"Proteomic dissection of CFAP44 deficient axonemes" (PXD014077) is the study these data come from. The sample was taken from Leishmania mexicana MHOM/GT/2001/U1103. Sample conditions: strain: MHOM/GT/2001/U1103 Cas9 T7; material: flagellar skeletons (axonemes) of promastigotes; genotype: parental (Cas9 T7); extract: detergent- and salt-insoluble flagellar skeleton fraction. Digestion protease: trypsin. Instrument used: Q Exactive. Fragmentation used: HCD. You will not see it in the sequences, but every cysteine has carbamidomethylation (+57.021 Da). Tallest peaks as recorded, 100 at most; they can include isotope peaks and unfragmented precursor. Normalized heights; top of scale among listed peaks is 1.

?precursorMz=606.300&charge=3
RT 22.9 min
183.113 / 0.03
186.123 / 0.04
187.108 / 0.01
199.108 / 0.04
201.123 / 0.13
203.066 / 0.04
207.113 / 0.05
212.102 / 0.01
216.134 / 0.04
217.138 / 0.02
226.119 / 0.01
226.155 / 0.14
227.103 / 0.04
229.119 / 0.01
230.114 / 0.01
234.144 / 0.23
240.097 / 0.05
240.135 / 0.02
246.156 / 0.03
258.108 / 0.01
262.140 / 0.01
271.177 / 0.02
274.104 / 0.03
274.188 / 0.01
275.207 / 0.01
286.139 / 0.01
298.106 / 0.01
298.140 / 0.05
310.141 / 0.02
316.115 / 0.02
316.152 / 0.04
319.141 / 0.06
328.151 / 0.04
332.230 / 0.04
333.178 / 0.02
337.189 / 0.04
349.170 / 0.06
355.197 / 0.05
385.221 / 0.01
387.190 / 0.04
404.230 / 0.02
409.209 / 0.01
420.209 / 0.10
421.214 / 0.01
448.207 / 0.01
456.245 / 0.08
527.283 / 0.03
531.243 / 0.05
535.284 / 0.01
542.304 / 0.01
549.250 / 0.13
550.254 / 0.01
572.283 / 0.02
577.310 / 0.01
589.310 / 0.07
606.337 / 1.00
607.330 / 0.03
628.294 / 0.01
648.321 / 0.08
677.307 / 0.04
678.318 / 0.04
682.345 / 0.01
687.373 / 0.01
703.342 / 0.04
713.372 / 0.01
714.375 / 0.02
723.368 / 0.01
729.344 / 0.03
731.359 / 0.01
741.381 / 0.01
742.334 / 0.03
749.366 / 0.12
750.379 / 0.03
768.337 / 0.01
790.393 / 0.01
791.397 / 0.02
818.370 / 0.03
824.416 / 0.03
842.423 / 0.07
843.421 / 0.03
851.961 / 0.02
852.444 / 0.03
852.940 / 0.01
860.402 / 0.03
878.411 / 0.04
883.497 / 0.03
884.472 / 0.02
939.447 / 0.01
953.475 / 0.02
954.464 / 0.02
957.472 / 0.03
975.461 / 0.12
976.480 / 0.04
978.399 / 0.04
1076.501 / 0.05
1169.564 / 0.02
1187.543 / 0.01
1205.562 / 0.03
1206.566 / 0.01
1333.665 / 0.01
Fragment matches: [(234.144, "y2 +SK"), (349.170, "y3 +D"), (420.209, "y4 +A"), (549.250, "y5 +E"), (648.321, "y6 +V"), (749.366, "y7 +T"), (878.411, "y8 +E"), (975.461, "y9 +P"), (1076.501, "y10 +T"), (1205.562, "y11 +E"), (1333.665, "y12 +K"), (201.123, "b2 +LS"), (316.152, "b3 +D"), (387.190, "b4 +A"), (741.381, "b7 +PKE"), (842.423, "b8 +T"), (1169.564, "b11 +PET"), (216.134, "y2-H2O"), (531.243, "y5-H2O"), (731.359, "y7-H2O"), (860.402, "y8-H2O"), (1187.543, "y11-H2O"), (183.113, "b2-H2O"), (298.140, "b3-H2O"), (723.368, "b7-H2O"), (824.416, "b8-H2O"), (199.108, "internal-TP"), (203.066, "internal-SD"), (226.155, "internal-PK"), (227.103, "internal-PE"), (229.119, "internal-VE"), (274.104, "internal-SDA"), (298.106, "internal-EAD-H2O"), (310.141, "internal-ETP-H2O"), (316.115, "internal-EAD"), (328.151, "internal-ETP"), (337.189, "internal-PKE-H2O"), (355.197, "internal-PKE"), (456.245, "internal-PKET"), (421.214, "y4 13C"), (550.254, "y5 13C"), (843.421, "b8 13C"), (1206.566, "y11 13C")]
Candidate: LSDAPKETPETVEADSK
Posterior probability: 99%
PTMs: none; Monoisotopic mass: 1815.8738 Da; Source protein: Kinesin (LMXM_34_2090, E9B687); Position in protein: 617-633; Precursor neutral mass: 1815.878 Da